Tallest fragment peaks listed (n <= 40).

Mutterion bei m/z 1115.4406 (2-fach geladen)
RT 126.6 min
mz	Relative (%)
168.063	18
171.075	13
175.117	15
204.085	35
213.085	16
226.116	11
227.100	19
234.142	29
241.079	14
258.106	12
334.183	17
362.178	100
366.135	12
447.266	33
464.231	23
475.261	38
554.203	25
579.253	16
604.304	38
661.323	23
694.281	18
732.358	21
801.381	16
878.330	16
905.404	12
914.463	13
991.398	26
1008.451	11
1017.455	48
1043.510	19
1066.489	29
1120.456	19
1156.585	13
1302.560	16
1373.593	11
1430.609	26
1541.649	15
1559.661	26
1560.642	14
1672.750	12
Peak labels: 234.142 = y2 | 258.106 = int. EGA | 334.183 = a3 | 362.178 = b3 | 447.266 = a4 | 464.231 = y4 | 475.261 = b4 | 579.253 = y5 | 604.304 = b5 | 661.323 = b6 | 694.281 = y6 | 732.358 = b7 | 801.381 = b8-H3PO4 | 878.330 = y8-H3PO4 | 914.463 = b9-H3PO4 | 1043.510 = b10-H3PO4 | 1120.456 = y10-H3PO4 | 1156.585 = b11-H3PO4
Proposed sequence: [-17.0265]-QLHIEGAS[+79.9663]LELS[+79.9663]DDDTESK
Confidence: 99%
Mods: cyclisation to pyroglutamate on the N-terminus, phosphorylation on S8 and phosphorylation on S12 | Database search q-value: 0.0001 | Residues whose order the peaks leave open: Q1-H3, S8-D13, T16-E17, S18-K19

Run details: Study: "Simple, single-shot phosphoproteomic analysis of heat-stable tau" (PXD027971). The study covers Macaca mulatta and Rattus norvegicus. The proteins had been digested by trypsin. Spectra from Q Exactive.